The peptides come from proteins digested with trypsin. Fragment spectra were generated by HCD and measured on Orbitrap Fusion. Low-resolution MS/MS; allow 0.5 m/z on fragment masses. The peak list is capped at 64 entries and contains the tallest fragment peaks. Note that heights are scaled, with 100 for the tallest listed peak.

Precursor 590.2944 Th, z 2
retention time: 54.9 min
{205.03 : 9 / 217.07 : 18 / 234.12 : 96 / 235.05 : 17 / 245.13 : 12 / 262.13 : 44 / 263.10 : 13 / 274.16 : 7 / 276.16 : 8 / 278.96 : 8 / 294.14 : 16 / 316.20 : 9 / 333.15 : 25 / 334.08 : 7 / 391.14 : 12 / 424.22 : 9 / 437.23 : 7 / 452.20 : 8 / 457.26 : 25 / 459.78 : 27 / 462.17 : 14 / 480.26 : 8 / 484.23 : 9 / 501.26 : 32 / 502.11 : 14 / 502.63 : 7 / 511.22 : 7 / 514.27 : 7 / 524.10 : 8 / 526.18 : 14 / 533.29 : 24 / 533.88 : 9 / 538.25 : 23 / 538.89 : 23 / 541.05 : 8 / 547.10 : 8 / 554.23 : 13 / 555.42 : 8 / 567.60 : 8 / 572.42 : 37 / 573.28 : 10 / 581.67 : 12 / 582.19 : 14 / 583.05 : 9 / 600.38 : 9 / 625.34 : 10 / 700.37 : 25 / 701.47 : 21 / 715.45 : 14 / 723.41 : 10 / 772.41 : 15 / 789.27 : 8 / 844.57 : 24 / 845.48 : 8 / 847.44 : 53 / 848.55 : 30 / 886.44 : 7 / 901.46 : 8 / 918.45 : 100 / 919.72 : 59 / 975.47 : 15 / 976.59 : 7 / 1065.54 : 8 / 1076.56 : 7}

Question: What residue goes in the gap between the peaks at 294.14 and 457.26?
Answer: A difference of 163.12 is observed; it matches tyrosine (Y), residue mass 163.06.

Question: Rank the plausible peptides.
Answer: NFAFKDYFK (0.99)

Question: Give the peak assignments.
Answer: 234.12 = a2, 245.13 = b2-NH3, 262.13 = b2, 276.16 = y2-H2O, 294.14 = y2, 316.20 = b3-NH3, 333.15 = b3, 424.22 = y6²⁺, 452.20 = a4, 457.26 = y3, 459.78 = y7²⁺, 462.17 = b4-H2O, 480.26 = b4, 533.29 = y8²⁺, 554.23 = y4-H2O, 572.42 = y4, 573.28 = y4 M+1, 700.37 = y5, 723.41 = b6, 847.44 = y6, 848.55 = y6 M+1, 886.44 = b7, 901.46 = y7-NH3, 918.45 = y7, 1065.54 = y8

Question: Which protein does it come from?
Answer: ADP,ATP carrier protein 2, mitochondrial (AAC2, P40941), residues 165 to 173 (not unique: other genes encoding it, 4).

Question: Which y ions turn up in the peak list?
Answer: y2, y3, y4, y5, y6, y7 and y8.